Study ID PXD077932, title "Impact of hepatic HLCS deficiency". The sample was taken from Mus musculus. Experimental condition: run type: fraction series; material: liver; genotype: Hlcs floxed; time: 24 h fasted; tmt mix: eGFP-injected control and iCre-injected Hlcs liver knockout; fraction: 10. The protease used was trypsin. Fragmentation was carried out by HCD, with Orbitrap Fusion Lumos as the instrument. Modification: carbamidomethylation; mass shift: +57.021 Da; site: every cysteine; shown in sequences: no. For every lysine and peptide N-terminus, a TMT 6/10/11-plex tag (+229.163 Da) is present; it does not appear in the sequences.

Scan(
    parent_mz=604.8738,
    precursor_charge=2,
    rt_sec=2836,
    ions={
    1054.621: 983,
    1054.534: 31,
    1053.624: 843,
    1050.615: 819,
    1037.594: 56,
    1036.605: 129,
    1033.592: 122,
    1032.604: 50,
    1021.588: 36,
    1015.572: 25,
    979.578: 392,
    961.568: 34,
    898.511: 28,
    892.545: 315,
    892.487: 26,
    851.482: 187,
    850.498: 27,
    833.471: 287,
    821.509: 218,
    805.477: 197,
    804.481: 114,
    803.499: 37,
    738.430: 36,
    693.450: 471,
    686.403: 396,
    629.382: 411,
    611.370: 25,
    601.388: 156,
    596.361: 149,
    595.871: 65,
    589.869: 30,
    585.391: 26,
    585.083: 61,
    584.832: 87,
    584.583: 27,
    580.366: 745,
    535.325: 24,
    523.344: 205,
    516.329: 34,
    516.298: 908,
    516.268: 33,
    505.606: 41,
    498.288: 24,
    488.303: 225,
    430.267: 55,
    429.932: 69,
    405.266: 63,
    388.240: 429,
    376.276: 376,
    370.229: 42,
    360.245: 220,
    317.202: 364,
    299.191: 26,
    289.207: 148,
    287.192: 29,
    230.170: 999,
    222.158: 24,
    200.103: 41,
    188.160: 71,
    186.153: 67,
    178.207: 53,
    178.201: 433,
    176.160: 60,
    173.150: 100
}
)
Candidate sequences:
- SAQLGFK - near certain
Formula: C50[13C]8H95N11[15N]2O14; Calculated mass: 1207.7331 Da; Error: -0.0 ppm; Share of listed intensity explained: 59%; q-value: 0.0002; From protein: Dihydrolipoyl dehydrogenase, mitochondrial (Dld, O08749); Position in protein: 60-66; Organism: Mus musculus; Neutral mass: 1207.733 Da
Assignments: internal AQ 200.103, cleaved tag 230.170, a1+ 289.207, b1+ 317.202, a2+ 360.245, b2-H2O+ 370.229, y1+ 376.276, b2+ 388.240, a3+ 488.303, b3-H2O+ 498.288, b3+ 516.298, y2+ 523.344, y3+ 580.366, prec-H2O++ 595.871, prec-NH3++ 596.361, a4+ 601.388, b4-H2O+ 611.370, b4+ 629.382, b5+ 686.403, y4+ 693.450, y5-NH3+ 804.481, a6+ 805.477, y5+ 821.509, b6+ 833.471, y6+ 892.545